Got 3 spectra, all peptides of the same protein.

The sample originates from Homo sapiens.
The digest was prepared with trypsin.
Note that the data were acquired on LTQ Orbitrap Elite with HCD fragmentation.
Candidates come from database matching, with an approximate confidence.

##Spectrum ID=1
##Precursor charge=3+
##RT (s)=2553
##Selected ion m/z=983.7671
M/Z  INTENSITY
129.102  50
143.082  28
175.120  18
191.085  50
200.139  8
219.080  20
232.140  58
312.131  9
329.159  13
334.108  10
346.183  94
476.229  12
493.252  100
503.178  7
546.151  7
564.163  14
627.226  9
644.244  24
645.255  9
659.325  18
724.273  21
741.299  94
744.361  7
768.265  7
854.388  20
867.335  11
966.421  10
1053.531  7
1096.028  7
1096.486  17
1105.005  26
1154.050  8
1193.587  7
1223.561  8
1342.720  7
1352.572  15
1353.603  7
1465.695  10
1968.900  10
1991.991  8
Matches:
* SMDDDFGVVKEEISDDNAKLPC[+47.9847]FNGR | high, 90%
Matched peaks: 175.120 is y1, 191.085 is a2, 200.139 is AK internal, 219.080 is b2, 232.140 is y2, 329.159 is y3-NH3, 334.108 is b3, 346.183 is y3, 476.229 is y4-NH3, 493.252 is y4, 546.151 is b5-H2O, 564.163 is b5, 627.226 is y5-NH3, 644.244 is y5, 724.273 is y6-NH3, 741.299 is y6, 768.265 is b7, 854.388 is y7, 867.335 is b8, 1053.531 is y9, 1096.486 is b20-NH3^2+, 1105.005 is b20^2+, 1193.587 is y21^2+, 1352.572 is b12

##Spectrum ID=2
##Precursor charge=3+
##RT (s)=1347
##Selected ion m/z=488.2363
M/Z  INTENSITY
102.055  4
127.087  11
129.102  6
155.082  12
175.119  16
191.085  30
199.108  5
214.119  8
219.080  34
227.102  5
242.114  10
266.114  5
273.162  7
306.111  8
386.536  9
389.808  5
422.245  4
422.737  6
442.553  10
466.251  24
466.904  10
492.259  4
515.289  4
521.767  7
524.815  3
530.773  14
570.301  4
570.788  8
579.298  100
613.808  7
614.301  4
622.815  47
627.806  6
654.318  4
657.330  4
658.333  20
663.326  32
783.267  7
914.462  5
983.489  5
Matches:
* M[+15.9949]ASPESGLEVRDR | very high, 99%
Matched peaks: 102.055 is imm. E, 155.082 is b2-CH4SO, 175.119 is y1, 191.085 is a2, 199.108 is PE-CO internal, 219.080 is b2, 227.102 is PE internal, 242.114 is b3-CH4SO, 273.162 is y4^2+, 306.111 is b3, 386.536 is y10^3+, 422.737 is y7^2+, 466.251 is y8^2+, 466.904 is precursor-CH4SO^3+, 521.767 is y9-H2O^2+, 530.773 is y9^2+, 570.788 is y10-NH3^2+, 579.298 is y10^2+, 613.808 is y11-H2O^2+, 614.301 is y11-NH3^2+, 622.815 is y11^2+, 657.330 is y5-NH3, 658.333 is y12^2+, 914.462 is y8-NH3

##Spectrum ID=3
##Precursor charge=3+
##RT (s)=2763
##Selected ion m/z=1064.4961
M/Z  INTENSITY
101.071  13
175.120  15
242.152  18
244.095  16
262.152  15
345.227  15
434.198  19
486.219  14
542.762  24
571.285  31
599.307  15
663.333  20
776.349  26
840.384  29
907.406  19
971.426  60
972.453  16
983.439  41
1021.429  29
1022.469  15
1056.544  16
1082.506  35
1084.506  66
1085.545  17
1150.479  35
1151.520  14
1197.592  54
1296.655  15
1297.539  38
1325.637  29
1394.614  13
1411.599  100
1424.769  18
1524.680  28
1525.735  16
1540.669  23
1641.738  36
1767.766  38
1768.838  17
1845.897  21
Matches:
* DGRIEPGDMLLQVNEINFENMSNDDAVR | very high, 99%
Matched peaks: 101.071 is imm. Q, 175.120 is y1, 242.152 is LQ internal, 244.095 is NE internal, 345.227 is y3, 486.219 is b9^2+, 542.762 is b10^2+, 571.285 is b5, 599.307 is b11^2+, 663.333 is b12^2+, 776.349 is y7, 840.384 is b8, 907.406 is y8, 971.426 is b9, 1021.429 is y9, 1084.506 is b10, 1150.479 is y10, 1197.592 is b11, 1297.539 is y11, 1325.637 is b12, 1411.599 is y12, 1524.680 is y13, 1767.766 is y15

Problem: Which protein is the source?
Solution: Segment polarity protein dishevelled homolog DVL-3 (DVL3, Q92997).

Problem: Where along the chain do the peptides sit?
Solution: SMDDDFGVVKEEISDDNAKLPCFNGR (48-73), DGRIEPGDMLLQVNEINFENMSNDDAVR (290-317), MASPESGLEVRDR (419-431).

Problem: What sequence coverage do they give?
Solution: The covered part amounts to 67 of 716 residues (9%).